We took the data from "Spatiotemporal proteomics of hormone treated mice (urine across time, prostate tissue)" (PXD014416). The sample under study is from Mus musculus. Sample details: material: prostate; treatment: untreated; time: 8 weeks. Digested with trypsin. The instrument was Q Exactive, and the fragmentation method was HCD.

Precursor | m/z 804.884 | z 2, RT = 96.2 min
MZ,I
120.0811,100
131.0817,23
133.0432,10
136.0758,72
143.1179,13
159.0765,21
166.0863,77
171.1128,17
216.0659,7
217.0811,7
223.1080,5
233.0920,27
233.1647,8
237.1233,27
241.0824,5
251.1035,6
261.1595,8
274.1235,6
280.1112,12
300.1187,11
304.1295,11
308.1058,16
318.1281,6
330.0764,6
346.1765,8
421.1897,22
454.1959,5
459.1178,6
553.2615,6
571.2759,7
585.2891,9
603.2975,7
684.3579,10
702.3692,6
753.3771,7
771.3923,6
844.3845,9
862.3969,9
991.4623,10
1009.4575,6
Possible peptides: {"VATDTTLC[Carbamidomethyl]FLYSAF": "fairly confident, 90%"}
Share of listed intensity explained: 87% | Backbone bonds with an ion: 6 of 13 | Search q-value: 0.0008 | Taxon: Mus musculus | Measured neutral mass: 1607.753 Da | Termini: one end was not made by the enzyme
Peak labels: 120.0811 (immonium F), 131.0817 (SA-CO internal), 133.0432 (immonium C(cam)), 136.0758 (immonium Y), 143.1179 (a2), 159.0765 (SA internal), 166.0863 (y1), 171.1128 (b2), 217.0811 (TD internal), 223.1080 (YS-CO internal), 233.0920 (YS-H2O internal), 233.1647 (FL-CO internal), 237.1233 (y2), 251.1035 (YS internal), 261.1595 (FL internal), 274.1235 (LC[Carbamidomethyl] internal), 280.1112 (C[Carbamidomethyl]F-CO internal), 300.1187 (TDT-H2O internal), 308.1058 (C[Carbamidomethyl]F internal), 318.1281 (TDT internal), 421.1897 (LC[Carbamidomethyl]F internal), 571.2759 (b6-H2O), 684.3579 (b7-H2O), 702.3692 (b7), 844.3845 (b8-H2O), 862.3969 (b8), 991.4623 (b9-H2O), 1009.4575 (b9)